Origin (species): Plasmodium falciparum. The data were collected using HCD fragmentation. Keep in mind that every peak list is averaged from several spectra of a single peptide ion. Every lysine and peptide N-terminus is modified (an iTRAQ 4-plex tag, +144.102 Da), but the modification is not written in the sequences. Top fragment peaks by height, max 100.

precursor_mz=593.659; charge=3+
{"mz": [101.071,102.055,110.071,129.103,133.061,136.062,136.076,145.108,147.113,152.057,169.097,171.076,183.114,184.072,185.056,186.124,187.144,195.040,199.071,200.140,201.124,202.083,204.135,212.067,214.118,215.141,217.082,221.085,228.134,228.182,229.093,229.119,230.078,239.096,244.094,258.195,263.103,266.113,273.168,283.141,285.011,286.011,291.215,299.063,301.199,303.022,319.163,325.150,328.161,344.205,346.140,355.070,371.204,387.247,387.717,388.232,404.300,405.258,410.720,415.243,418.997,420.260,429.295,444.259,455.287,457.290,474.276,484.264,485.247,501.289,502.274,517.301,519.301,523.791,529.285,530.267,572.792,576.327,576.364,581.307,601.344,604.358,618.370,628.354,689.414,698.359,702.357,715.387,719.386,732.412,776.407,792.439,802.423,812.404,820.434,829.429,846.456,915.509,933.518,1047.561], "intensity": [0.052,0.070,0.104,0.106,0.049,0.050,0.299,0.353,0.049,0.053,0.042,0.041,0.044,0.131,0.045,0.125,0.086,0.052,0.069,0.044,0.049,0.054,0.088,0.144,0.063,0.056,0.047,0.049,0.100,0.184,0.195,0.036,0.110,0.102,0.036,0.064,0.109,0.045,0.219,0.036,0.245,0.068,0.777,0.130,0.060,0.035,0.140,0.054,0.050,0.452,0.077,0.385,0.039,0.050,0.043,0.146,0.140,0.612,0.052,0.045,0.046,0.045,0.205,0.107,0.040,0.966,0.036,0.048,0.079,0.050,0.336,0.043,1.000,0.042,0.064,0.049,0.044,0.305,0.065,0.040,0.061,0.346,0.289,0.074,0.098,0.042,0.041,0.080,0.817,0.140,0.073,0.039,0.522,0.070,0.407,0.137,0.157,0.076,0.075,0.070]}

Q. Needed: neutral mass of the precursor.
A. A neutral mass of 1777.955 Da follows from (m/z − 1.00728) × 3.

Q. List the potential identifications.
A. QAIFDTLNNVNNK (confidence 99%)

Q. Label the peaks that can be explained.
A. [(291.215, "y1"), (405.258, "y2"), (519.301, "y3"), (618.370, "y4"), (732.412, "y5"), (846.456, "y6"), (273.168, "b1"), (344.205, "b2"), (457.290, "b3"), (604.358, "b4"), (719.386, "b5"), (820.434, "b6"), (933.518, "b7"), (1047.561, "b8"), (387.247, "y2-H2O"), (388.232, "y2-NH3"), (501.289, "y3-H2O"), (502.274, "y3-NH3"), (601.344, "y4-NH3"), (715.387, "y5-NH3"), (829.429, "y6-NH3"), (702.357, "b5-NH3"), (802.423, "b6-H2O"), (915.509, "b7-H2O"), (429.295, "a3"), (576.364, "a4"), (792.439, "a6"), (186.124, "int NV-CO"), (187.144, "int TL-CO"), (199.071, "int DT-H2O"), (200.140, "int LN-CO"), (214.118, "int NV"), (215.141, "int TL"), (217.082, "int DT"), (228.134, "int LN"), (229.093, "int NN"), (263.103, "int FD"), (328.161, "int NNV"), (101.071, "immonium Q"), (145.108, "tag ion")]

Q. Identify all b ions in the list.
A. b1, b2, b3, b4, b5, b6, b7 and b8.

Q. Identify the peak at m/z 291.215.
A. The signal at m/z 291.215 is annotated y1: the last residue (K), charge 1+.

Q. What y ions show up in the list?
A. y1, y2, y3, y4, y5 and y6.